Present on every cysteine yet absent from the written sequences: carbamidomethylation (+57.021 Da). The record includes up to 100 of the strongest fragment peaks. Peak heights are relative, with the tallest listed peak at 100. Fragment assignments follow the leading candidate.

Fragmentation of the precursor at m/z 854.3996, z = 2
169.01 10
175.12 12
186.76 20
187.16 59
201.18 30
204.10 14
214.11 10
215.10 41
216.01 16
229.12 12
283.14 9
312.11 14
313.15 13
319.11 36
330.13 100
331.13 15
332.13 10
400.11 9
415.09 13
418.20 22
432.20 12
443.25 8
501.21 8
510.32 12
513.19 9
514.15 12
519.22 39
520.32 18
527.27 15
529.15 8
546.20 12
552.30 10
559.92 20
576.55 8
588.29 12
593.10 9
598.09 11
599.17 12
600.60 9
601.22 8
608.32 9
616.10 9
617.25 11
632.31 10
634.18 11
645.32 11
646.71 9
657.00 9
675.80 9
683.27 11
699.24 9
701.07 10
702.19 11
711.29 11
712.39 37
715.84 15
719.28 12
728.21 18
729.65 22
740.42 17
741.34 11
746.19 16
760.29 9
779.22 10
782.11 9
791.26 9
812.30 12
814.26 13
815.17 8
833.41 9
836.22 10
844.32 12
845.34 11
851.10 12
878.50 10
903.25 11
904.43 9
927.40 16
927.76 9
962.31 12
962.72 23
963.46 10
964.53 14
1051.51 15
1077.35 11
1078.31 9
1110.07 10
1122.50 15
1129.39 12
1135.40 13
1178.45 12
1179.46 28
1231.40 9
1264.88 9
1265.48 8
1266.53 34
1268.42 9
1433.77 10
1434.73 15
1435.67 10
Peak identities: y2 +GK = 204.10, y3 +N(+0.98) = 319.11, y4 +V = 418.20, y5 +T = 519.22, y6 +I = 632.31, y7 +S = 719.28, y8 +N = 833.41, y9 +E = 962.31, y10 +D = 1077.35, y11 +T = 1178.45, y12 +S = 1265.48, b2 +DV = 215.10, b3 +D = 330.13, b4 +I = 443.25, b7 +STD = 746.19, y5-H2O = 501.21, b3-H2O = 312.11, b7-H2O = 728.21, a2 = 187.16, y5 isotope = 520.32, y10 isotope = 1078.31
Peptide call: DVDISTDENSITVN(+0.98)GK
Match confidence: very high, 99%
Modified residues: deamidation on N14; Intensity explained: 32%; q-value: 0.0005; Precursor neutral mass: 1706.785 Da; Order not fixed by the main ion series: D1-V2, G15-K16

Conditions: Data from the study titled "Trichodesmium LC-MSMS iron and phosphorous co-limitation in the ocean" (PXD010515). Sample organism: Trichodesmium erythraeum IMS101. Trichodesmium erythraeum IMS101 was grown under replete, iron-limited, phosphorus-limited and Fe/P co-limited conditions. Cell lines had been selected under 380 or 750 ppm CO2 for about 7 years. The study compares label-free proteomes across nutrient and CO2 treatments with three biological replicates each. The sample: strain: IMS101. Digestion was done with trypsin. Measured on Orbitrap Fusion. Fragments were measured at unit resolution, so match them within 0.5 m/z.